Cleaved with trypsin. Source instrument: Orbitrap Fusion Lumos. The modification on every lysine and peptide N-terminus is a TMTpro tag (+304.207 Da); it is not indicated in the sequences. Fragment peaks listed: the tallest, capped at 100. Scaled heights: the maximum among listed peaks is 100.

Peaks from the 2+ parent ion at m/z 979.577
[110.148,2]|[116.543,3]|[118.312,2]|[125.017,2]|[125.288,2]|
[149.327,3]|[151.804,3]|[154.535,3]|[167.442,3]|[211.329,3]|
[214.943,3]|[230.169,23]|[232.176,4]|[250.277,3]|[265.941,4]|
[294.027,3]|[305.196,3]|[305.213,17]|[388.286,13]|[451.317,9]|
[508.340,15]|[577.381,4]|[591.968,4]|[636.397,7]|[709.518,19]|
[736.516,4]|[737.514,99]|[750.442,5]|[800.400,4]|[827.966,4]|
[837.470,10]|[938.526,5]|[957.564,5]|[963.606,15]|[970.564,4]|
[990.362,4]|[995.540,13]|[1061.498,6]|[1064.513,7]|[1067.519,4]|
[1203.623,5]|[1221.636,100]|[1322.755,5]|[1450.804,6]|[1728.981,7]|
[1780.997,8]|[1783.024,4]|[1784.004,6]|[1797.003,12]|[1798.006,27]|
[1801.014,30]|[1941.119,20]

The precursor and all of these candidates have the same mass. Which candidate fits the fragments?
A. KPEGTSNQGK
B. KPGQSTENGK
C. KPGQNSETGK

Select A (KPEGTSNQGK).

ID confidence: 99%
Matched peaks:
305.213	tag ion
451.317	y1
508.340	y2
636.397	y3
709.518	a1
737.514	b1
750.442	y4
837.470	y5
938.526	y6
963.606	b3
970.564	p-H2O²⁺
995.540	y7
1203.623	y9-H2O
1221.636	y9
1322.755	b7
1450.804	b8